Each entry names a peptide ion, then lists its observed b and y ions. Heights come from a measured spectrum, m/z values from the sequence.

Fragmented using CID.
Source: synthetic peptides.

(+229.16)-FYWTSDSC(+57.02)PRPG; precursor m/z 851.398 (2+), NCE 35
329.193 [1] y3
377.239 [14] b1
426.246 [5] y4
540.302 [18] b2
581.751 [4] y10²⁺
586.277 [6] y5
663.283 [6] y11²⁺
673.309 [100] y6
726.381 [13] b3
765.356 [48] b10²⁺
788.336 [15] y7
813.882 [37] b11²⁺
827.429 [14] b4
875.368 [7] y8
914.461 [4] b5
976.415 [15] y9
1029.488 [77] b6
1116.520 [5] b7
1162.495 [15] y10
1276.551 [10] b8
1325.558 [16] y11
1373.603 [2] b9
1529.704 [2] b10

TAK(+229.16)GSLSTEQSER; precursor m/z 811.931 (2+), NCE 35
304.162 [6] y2
375.175 [3] y6²⁺
391.194 [6] y3
437.763 [6] b7²⁺
475.233 [3] y8²⁺
488.287 [9] b8²⁺
519.252 [53] y4
530.350 [26] b3
552.809 [6] b9²⁺
587.371 [12] b4
616.838 [9] b10²⁺
660.354 [3] b11²⁺
674.403 [18] b5
724.875 [6] b12²⁺
725.889 [100] y11²⁺
749.342 [71] y6
761.407 [41] y12²⁺
787.488 [47] b6
836.374 [12] y7
874.520 [26] b7
949.458 [18] y8
975.567 [18] b8
1036.491 [12] y9
1093.512 [53] y10
1104.610 [71] b9
1232.668 [15] b10
1448.743 [44] b12
1450.770 [15] y11

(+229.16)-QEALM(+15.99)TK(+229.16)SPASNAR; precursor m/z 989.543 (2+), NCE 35
358.229 [35] b1
360.199 [8] y3
447.231 [22] y4
487.271 [96] b2
518.268 [6] y5
530.309 [18] y8²⁺
558.308 [71] b3
580.833 [8] y9²⁺
615.321 [100] y6
638.870 [6] b7²⁺
654.351 [8] y10²⁺
671.393 [86] b4
682.386 [8] b8²⁺
702.353 [90] y7
710.893 [14] y11²⁺
746.411 [55] y12²⁺
766.431 [4] b10²⁺
809.947 [10] b11²⁺
810.932 [20] y13²⁺
818.428 [25] b5
866.969 [22] b12²⁺
902.487 [41] b13²⁺
919.476 [33] b6
1059.611 [53] y8
1160.658 [75] y9
1276.734 [33] b7
1307.694 [24] y10
1363.766 [37] b8
1420.778 [18] y11
1491.815 [25] y12
1531.855 [8] b10
1618.887 [4] b11
1620.858 [14] y13
1732.930 [8] b12
1803.968 [20] b13

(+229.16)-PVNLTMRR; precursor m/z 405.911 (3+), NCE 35
166.114 [1] y2²⁺
175.119 [42] y1
231.634 [6] y3²⁺
282.158 [10] y4²⁺
327.223 [5] b1
331.220 [4] y2
338.700 [12] y5²⁺
426.291 [55] b2
445.255 [44] y7²⁺
462.261 [25] y3
521.307 [91] b7²⁺
540.334 [76] b3
563.308 [100] y4
653.418 [20] b4
676.392 [29] y5
754.466 [4] b5
885.507 [5] b6

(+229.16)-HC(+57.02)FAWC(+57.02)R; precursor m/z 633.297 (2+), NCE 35
335.150 [6] y2
367.229 [37] b1
373.186 [17] b4²⁺
450.186 [1] y6²⁺
466.226 [16] b5²⁺
521.229 [13] y3
527.260 [24] b2
546.241 [31] b6²⁺
592.266 [29] y4
674.328 [56] b3
739.334 [37] y5
745.365 [78] b4
899.365 [100] y6
931.445 [49] b5
1091.475 [32] b6

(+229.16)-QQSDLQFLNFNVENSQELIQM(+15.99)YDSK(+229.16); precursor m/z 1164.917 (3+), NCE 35
358.229 [2] b1
376.276 [23] y1
444.720 [4] y5²⁺
463.308 [21] y2
486.287 [4] b2
508.750 [4] y6²⁺
565.292 [2] y7²⁺
573.319 [6] b3
578.335 [17] y3
621.834 [4] y8²⁺
686.355 [6] y9²⁺
688.346 [17] b4
741.398 [28] y4
750.384 [4] y10²⁺
793.900 [6] y11²⁺
801.430 [19] b5
850.922 [8] y12²⁺
888.433 [43] y5
915.443 [17] y13²⁺
929.489 [49] b6
964.977 [9] y14²⁺
1016.492 [100] y6
1021.999 [11] y15²⁺
1076.557 [64] b7
1095.533 [17] y16²⁺
1129.576 [47] y7
1152.554 [8] y17²⁺
1189.641 [70] b8
1209.096 [6] y18²⁺
1242.660 [25] y8
1282.631 [15] y19²⁺
1303.684 [38] b9
1346.660 [8] y20²⁺
1371.703 [21] y9
1403.202 [8] y21²⁺
1450.753 [36] b10
1460.715 [6] y22²⁺
1499.761 [8] y10
1504.231 [2] y23²⁺
1564.796 [13] b11
1568.261 [4] y24²⁺
1586.793 [4] y11
1663.864 [40] b12
1700.836 [8] y12
1792.907 [11] b13
1829.879 [4] y13
1906.950 [6] b14
1993.982 [4] b15

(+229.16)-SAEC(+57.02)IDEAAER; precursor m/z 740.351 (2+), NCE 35
317.202 [6] b1
375.199 [2] y3
388.239 [6] b2
446.236 [25] y4
517.282 [21] b3
575.278 [90] y5
677.313 [12] b4
690.305 [6] y6
790.397 [15] b5
803.389 [4] y7
905.424 [100] b6
963.420 [15] y8
1034.466 [25] b7
1092.463 [7] y9
1105.503 [13] b8
1163.500 [10] y10
1176.540 [10] b9
1305.583 [18] b10

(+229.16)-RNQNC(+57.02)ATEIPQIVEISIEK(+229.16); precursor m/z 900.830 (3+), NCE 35
376.276 [19] y1
487.245 [6] b6²⁺
505.318 [40] y2
523.818 [4] y7²⁺
537.769 [6] b7²⁺
580.360 [6] y8²⁺
602.291 [68] b8²⁺
618.402 [26] y3
658.833 [50] b9²⁺
692.916 [21] y10²⁺
705.434 [71] y4
707.359 [9] b10²⁺
742.416 [4] b4
749.458 [7] y11²⁺
771.388 [43] b11²⁺
813.979 [13] y12²⁺
818.518 [38] y5
827.930 [43] b12²⁺
864.503 [25] y13²⁺
877.464 [56] b13²⁺
941.986 [100] b14²⁺
947.561 [37] y6
973.484 [3] b6
998.528 [38] b15²⁺
1042.044 [49] b16²⁺
1046.630 [34] y7
1074.531 [3] b7
1098.586 [22] b17²⁺
1159.714 [12] y8
1163.107 [13] b18²⁺
1203.574 [19] b8
1287.772 [3] y9
1316.658 [54] b9
1384.825 [44] y10
1497.909 [3] y11
1541.769 [3] b11
1626.952 [1] y12
1654.853 [1] b12

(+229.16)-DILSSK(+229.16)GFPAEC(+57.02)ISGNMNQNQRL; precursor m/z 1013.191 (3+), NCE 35
329.685 [1] y5²⁺
345.197 [37] b1
386.707 [2] y6²⁺
416.262 [8] y3
452.227 [1] y7²⁺
458.281 [23] b2
509.248 [1] y8²⁺
530.305 [9] y4
537.759 [7] y9²⁺
551.847 [19] b6²⁺
571.365 [21] b3
580.358 [29] b7²⁺
581.275 [3] y10²⁺
637.817 [1] y11²⁺
653.892 [75] b8²⁺
658.397 [23] b4
702.419 [18] b9²⁺
717.832 [10] y12²⁺
737.937 [26] b10²⁺
745.429 [11] b5
772.406 [25] y6
782.354 [7] y13²⁺
802.458 [76] b11²⁺
817.872 [9] y14²⁺
866.399 [20] y15²⁺
882.474 [100] b12²⁺
903.447 [96] y7
939.016 [73] b13²⁺
939.933 [32] y16²⁺
968.444 [21] y17²⁺
982.532 [82] b14²⁺
1017.489 [4] y8
1068.064 [23] b16²⁺
1074.511 [41] y9
1102.687 [9] b6
1133.584 [20] b17²⁺
1147.073 [10] y18²⁺
1159.709 [14] b7
1161.543 [79] y10
1190.606 [32] b18²⁺
1234.105 [21] y20²⁺
1254.635 [12] b19²⁺
1274.627 [22] y11
1290.647 [32] y21²⁺
1306.777 [40] b8
1311.656 [10] b20²⁺
1347.189 [24] y22²⁺
1375.686 [11] b21²⁺
1403.830 [3] b9
1434.658 [33] y12
1474.867 [4] b10
1563.700 [10] y13
1603.910 [3] b11
1634.737 [4] y14
1731.790 [36] y15
1763.940 [1] b12
1877.024 [1] b13
1878.859 [3] y16
1935.880 [8] y17

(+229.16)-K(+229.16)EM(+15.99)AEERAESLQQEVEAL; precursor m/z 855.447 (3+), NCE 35
532.297 [6] b5²⁺
596.818 [6] b6²⁺
774.908 [28] b9²⁺
816.410 [6] y7
818.424 [11] b10²⁺
874.966 [17] b11²⁺
938.996 [56] b12²⁺
1003.025 [39] b13²⁺
1067.546 [100] b14²⁺
1117.080 [94] b15²⁺
1181.602 [56] b16²⁺
1217.120 [17] b17²⁺

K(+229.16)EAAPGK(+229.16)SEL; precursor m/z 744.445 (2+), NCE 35
430.258 [2] y6²⁺
465.777 [1] y7²⁺
487.308 [34] b2
501.295 [2] y8²⁺
558.345 [27] b3
565.816 [3] y9²⁺
570.861 [41] b7²⁺
614.377 [41] b8²⁺
629.382 [61] b4
678.898 [100] b9²⁺
705.434 [14] y4
726.435 [53] b5
762.456 [8] y5
783.456 [2] b6
859.509 [84] y6
930.546 [14] y7
1001.583 [31] y8
1130.625 [4] y9

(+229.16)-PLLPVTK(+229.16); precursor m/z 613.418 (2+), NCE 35
376.276 [5] y1
440.307 [35] b2
477.323 [8] y2
553.391 [69] b3
576.392 [3] y3
673.445 [100] y4
749.512 [4] b5
786.529 [15] y5
850.560 [2] b6
899.613 [3] y6